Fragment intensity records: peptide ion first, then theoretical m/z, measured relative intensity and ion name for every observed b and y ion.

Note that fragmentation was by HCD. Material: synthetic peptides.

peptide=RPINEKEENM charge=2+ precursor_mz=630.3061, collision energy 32
[150.06,22] y1
[254.16,19] b2
[264.10,39] y2
[367.25,30] b3
[434.24,36] b7^2+
[481.29,22] b4
[498.76,78] b8^2+
[555.78,50] b9^2+
[610.33,100] b5
[738.43,65] b6
[867.47,48] b7
[996.51,51] b8

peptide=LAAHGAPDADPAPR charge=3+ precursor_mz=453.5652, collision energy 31
[175.12,4] y1
[185.13,2] b2
[220.63,42] y4^2+
[225.63,1] b5^2+
[272.17,15] y2
[278.15,3] y5^2+
[309.67,1] b7^2+
[343.21,12] y3
[367.19,9] b8^2+
[393.22,5] b4
[402.70,3] b9^2+
[419.71,2] y8^2+
[440.26,100] y4
[450.25,5] b5
[460.22,2] b10^2+
[521.28,26] b6
[555.29,4] y5
[626.33,3] y6
[733.36,19] b8
[741.35,2] y7
[804.40,7] b9
[838.41,1] y8
[919.43,7] b10

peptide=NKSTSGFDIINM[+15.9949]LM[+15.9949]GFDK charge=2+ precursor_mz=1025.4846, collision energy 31
[147.11,29] y1
[243.15,100] b2
[262.14,15] y2
[330.18,63] b3
[409.21,9] y3
[431.22,29] b4
[466.23,63] y4
[518.26,14] b5
[575.28,8] b6
[613.27,30] y5
[722.35,23] b7
[726.35,34] y6
[837.37,40] b8
[950.46,31] b9
[968.46,9] y17^2+
[987.43,43] y8
[1063.54,33] b10
[1100.51,28] y9
[1213.60,13] y10
[1328.62,11] y11
[1532.71,10] y13

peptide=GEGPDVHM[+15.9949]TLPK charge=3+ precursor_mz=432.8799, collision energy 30
[147.11,17] y1
[187.07,55] b2
[244.09,6] b3
[244.17,100] y2
[357.25,7] y3
[371.70,18] y6^2+
[421.23,26] y7^2+
[458.30,8] y4
[478.75,15] y8^2+
[527.27,23] y9^2+
[555.78,78] y10^2+
[605.33,17] y5
[742.39,29] y6
[841.46,9] y7
[956.49,13] y8

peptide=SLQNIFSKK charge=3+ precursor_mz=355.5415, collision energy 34
[147.11,93] y1
[201.12,32] b2
[275.21,60] y2
[329.18,13] b3
[362.24,100] y3
[443.22,8] b4
[509.31,71] y4
[622.39,14] y5
[736.44,14] y6

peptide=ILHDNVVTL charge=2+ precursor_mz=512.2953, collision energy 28
[132.10,30] y1
[227.18,2] b2
[233.15,100] y2
[332.22,2] y3
[346.69,4] b6^2+
[364.23,7] b3
[396.22,2] b7^2+
[446.75,16] b8^2+
[479.26,5] b4
[593.30,17] b5
[692.37,97] b6
[791.44,64] b7
[892.49,12] b8
[910.50,1] y8

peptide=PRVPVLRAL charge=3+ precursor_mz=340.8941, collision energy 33
[127.58,1] b2^2+
[132.10,2] y1
[177.12,9] b3^2+
[203.14,3] y2
[225.64,6] b4^2+
[236.67,1] y4^2+
[254.16,79] b2
[334.73,1] y6^2+
[353.23,88] b3
[359.24,36] y3
[409.77,3] b7^2+
[450.28,1] b4
[462.31,4] y8^2+
[472.32,100] y4
[549.35,5] b5
[571.39,25] y5
[662.43,1] b6
[668.45,7] y6
[767.51,1] y7

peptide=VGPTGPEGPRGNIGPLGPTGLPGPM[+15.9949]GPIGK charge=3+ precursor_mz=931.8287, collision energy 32
[147.11,1] y1
[157.10,1] b2
[204.13,8] y2
[254.15,2] b3
[355.20,2] b4
[412.22,5] b5
[414.27,6] y4
[435.23,22] y9^2+
[471.29,9] y5
[491.77,1] y10^2+
[560.28,2] b12^2+
[616.82,2] b13^2+
[619.33,6] y13^2+
[638.31,5] b7
[645.33,7] b14^2+
[647.84,4] y14^2+
[693.86,4] b15^2+
[695.34,2] b8
[715.38,11] y7
[750.40,5] b16^2+
[752.91,4] y16^2+
[772.40,7] y8
[778.91,7] b17^2+
[781.42,3] y17^2+
[792.39,1] b9
[869.45,100] y9
[877.96,2] b19^2+
[906.47,4] b20^2+
[948.49,1] b10
[982.54,4] y10
[1039.56,8] y11
[1050.08,1] y22^2+
[1078.59,3] y23^2+
[1088.58,3] b24^2+
[1119.55,5] b12
[1140.61,3] y12
[1190.61,3] b26^2+
[1191.63,7] y25^2+
[1220.14,5] y26^2+
[1232.64,7] b13
[1237.66,14] y13
[1270.67,2] y27^2+
[1289.66,13] b14
[1294.68,12] y14
[1295.68,7] b28^2+
[1407.77,2] y15
[1499.80,6] b16
[1556.82,7] b17
[1925.02,1] b21

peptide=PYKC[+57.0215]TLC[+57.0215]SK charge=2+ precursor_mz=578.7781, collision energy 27
[147.11,24] y1
[261.12,58] b2
[389.22,27] b3
[394.18,23] y3
[448.72,61] y7^2+
[530.25,57] y8^2+
[549.25,12] b4
[608.31,17] y5
[768.34,88] y6
[896.43,100] y7
[923.41,17] b7
[1010.44,25] b8
[1059.50,34] y8

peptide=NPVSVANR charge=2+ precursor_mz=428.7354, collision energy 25
[175.12,3] y1
[212.10,14] b2
[273.65,1] y5^2+
[289.16,7] y2
[311.17,23] b3
[323.19,3] y6^2+
[360.20,48] y3
[371.71,47] y7^2+
[398.20,4] b4
[459.27,21] y4
[546.30,100] y5
[568.31,1] b6
[645.37,29] y6
[742.42,2] y7

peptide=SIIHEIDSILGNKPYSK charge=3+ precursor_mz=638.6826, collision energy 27
[147.11,19] y1
[201.12,16] b2
[234.14,9] y2
[368.70,3] y6^2+
[397.21,30] y3
[397.21,30] y7^2+
[448.23,14] b8^2+
[451.27,10] b4
[453.76,54] y8^2+
[494.26,39] y4
[504.77,5] b9^2+
[553.81,17] y10^2+
[580.31,11] b5
[611.33,10] y11^2+
[622.36,7] y5
[667.87,14] y12^2+
[732.39,38] y13^2+
[736.40,17] y6
[793.42,100] y7
[800.92,74] y14^2+
[808.42,22] b7
[840.95,5] b15^2+
[857.46,19] y15^2+
[884.47,7] b16^2+
[895.45,63] b8
[906.50,53] y8
[1008.54,39] b9
[1121.62,9] b10

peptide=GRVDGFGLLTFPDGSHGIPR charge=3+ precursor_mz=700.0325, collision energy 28
[272.17,13] y2
[290.17,5] y5^2+
[362.20,12] y7^2+
[385.26,1] y3
[401.71,9] b8^2+
[428.23,6] b4
[442.28,10] y4
[458.26,10] b9^2+
[468.24,80] y9^2+
[508.78,17] b10^2+
[541.77,25] y10^2+
[579.34,6] y5
[582.31,2] b11^2+
[592.30,9] y11^2+
[632.32,3] b6
[648.84,4] y12^2+
[666.37,3] y6
[688.35,3] b13^2+
[689.34,15] b7
[723.39,12] y7
[802.42,34] b8
[828.91,4] b16^2+
[835.94,2] y16^2+
[838.42,11] y8
[857.42,6] b17^2+
[893.45,2] y17^2+
[913.96,6] b18^2+
[915.50,19] b9
[935.47,100] y9
[942.98,2] y18^2+
[1016.55,23] b10
[1082.54,14] y10
[1163.62,17] b11
[1183.59,12] y11
[1375.70,3] b13
[1519.75,1] b15

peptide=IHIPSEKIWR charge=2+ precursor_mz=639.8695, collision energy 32
[175.12,3] y1
[251.15,81] b2
[361.20,1] y2
[364.23,45] b3
[409.73,1] y6^2+
[458.26,4] y7^2+
[474.28,1] y3
[514.80,3] y8^2+
[583.33,4] y9^2+
[602.38,3] y4
[731.42,1] y5
[818.45,2] y6
[915.50,100] y7
[1028.59,27] y8
[1165.65,1] y9

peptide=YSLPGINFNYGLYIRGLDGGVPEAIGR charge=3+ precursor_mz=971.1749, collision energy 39
[175.12,68] y1
[232.14,12] y2
[251.10,32] b2
[321.68,7] y6^2+
[345.22,8] y3
[416.26,36] y4
[642.36,42] y6
[648.85,9] y13^2+
[786.93,10] y15^2+
[855.47,100] y9
[871.98,27] y17^2+
[953.51,24] y18^2+
[970.50,15] y10
[971.51,34] b17^2+
[1010.53,23] y19^2+
[1084.07,25] y20^2+
[1140.60,21] y12
[1141.09,32] y21^2+
[1197.63,8] y22^2+
[1226.14,17] y23^2+
[1274.67,19] y24^2+